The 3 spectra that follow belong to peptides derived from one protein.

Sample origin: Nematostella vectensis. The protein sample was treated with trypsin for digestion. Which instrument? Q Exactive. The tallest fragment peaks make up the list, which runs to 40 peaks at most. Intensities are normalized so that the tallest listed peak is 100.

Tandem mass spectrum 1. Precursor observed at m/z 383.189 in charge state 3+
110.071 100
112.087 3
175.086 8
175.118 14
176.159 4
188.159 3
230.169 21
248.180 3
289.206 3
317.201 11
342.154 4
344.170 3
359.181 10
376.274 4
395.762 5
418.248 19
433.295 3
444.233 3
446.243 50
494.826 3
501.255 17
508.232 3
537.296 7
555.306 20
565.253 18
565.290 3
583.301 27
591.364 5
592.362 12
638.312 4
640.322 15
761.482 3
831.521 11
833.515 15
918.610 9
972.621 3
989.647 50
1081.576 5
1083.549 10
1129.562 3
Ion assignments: 175.118 [y(1)], 508.232 [y(3)], 565.253 [y(4)], 317.201 [b(1)], 446.243 [b(2)], 583.301 [b(3)], 640.322 [b(4)], 344.170 [y(2)-NH3], 444.233 [y(3)-CH4SO], 501.255 [y(4)-CH4SO], 638.312 [y(5)-CH4SO], 565.290 [b(3)-H2O], 289.206 [a(1)], 418.248 [a(2)], 555.306 [a(3)], 110.071 [imm. H], 112.087 [imm. R-NH3], 230.169 [intact tag]
Best hit: (tmt)-SEHGM(ox)WR (0.99)

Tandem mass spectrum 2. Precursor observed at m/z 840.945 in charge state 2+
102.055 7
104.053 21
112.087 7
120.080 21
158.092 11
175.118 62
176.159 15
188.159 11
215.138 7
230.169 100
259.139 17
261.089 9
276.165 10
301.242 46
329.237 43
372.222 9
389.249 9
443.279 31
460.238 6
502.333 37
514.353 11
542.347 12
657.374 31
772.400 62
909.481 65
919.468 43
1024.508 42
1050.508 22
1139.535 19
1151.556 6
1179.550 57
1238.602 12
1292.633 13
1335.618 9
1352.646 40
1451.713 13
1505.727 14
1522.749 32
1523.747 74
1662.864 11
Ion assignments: 175.118 [y(1)], 276.165 [y(2)], 389.249 [y(3)], 502.333 [y(4)], 909.481 [y(7)], 1024.508 [y(8)], 1139.535 [y(9)], 1238.602 [y(10)], 1352.646 [y(11)], 329.237 [b(1)], 443.279 [b(2)], 542.347 [b(3)], 657.374 [b(4)], 772.400 [b(5)], 919.468 [b(6)], 1050.508 [b(7)], 1179.550 [b(8)], 1292.633 [b(9)], 158.092 [y(1)-NH3], 259.139 [y(2)-NH3], 372.222 [y(3)-NH3], 1335.618 [y(11)-NH3], 301.242 [a(1)], 514.353 [a(3)], 1151.556 [a(8)], 215.138 [int LT], 261.089 [int ME], 102.055 [imm. E], 104.053 [imm. M], 112.087 [imm. R-NH3], 120.080 [imm. F], 230.169 [intact tag]
Best hit: (tmt)-VNVDDFMEILTR (0.99)

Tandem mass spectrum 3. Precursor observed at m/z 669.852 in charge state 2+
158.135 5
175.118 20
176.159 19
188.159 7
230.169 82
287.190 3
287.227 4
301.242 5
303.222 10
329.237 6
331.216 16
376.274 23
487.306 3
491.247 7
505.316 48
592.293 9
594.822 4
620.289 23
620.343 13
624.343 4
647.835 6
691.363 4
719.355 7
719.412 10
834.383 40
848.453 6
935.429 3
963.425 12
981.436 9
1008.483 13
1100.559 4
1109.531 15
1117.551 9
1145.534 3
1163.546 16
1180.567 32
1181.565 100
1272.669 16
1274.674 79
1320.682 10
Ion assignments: 376.274 [y(1)], 505.316 [y(2)], 620.343 [y(3)], 719.412 [y(4)], 848.453 [y(5)], 1008.483 [y(6)], 331.216 [b(1)], 491.247 [b(2)], 620.289 [b(3)], 719.355 [b(4)], 834.383 [b(5)], 963.425 [b(6)], 487.306 [y(2)-H2O], 303.222 [a(1)], 592.293 [a(3)], 691.363 [a(4)], 935.429 [a(6)], 230.169 [intact tag]
Best hit: (tmt)-TC(cam)EVDEK(tmt) (0.99)

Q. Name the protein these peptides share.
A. Uncharacterized protein (NEMVEDRAFT_v1g243450, A7S7W7).

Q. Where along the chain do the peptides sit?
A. SEHGMWR (338-344), TCEVDEK (482-488), VNVDDFMEILTR (634-645).

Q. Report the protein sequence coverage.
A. 26 of 678 residues (4%).